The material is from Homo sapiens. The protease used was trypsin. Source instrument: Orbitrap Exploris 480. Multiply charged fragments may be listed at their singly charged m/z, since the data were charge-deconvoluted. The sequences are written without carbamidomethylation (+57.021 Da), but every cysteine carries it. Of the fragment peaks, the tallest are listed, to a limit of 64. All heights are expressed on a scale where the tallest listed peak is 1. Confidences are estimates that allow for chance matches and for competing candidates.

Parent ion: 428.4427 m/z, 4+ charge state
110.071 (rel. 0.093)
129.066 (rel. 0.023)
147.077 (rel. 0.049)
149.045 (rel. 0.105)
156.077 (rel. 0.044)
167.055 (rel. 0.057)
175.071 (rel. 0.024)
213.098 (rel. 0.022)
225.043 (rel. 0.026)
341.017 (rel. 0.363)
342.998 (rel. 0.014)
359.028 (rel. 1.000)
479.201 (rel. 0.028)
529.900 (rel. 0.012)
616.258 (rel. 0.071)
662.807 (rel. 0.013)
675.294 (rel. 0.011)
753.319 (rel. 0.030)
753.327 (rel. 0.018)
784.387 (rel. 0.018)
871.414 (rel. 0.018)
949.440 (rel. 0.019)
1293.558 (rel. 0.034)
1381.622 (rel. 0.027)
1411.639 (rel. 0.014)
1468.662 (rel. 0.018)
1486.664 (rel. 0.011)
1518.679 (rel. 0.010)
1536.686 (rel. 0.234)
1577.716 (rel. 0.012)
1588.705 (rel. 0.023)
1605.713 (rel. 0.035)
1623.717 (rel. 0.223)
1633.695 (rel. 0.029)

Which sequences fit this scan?
SSSRPCSPVHHHEGH
Confidence: high, 99%

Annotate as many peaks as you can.
y1 (156.077), y2 (213.098), y4 (479.201), y5 (616.258), y6 (753.319), y8 (949.440), y11 (1293.558), y13 (1536.686), y14 (1623.717), b2 (175.071), b6 (675.294), y13-18 (1518.679), y14-18 (1605.713), a2 (147.077), immonium H (110.071)

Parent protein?
Ubiquitin carboxyl-terminal hydrolase 20 (USP20, Q9Y2K6), residues 388 to 402.

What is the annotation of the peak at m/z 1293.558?
You are looking at y11 at m/z 1293.558, which corresponds to the last 11 residues (PCSPVHHHEGH), charge 1+.

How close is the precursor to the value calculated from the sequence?
Theory gives m/z 428.4433; the error is then -1.4 ppm.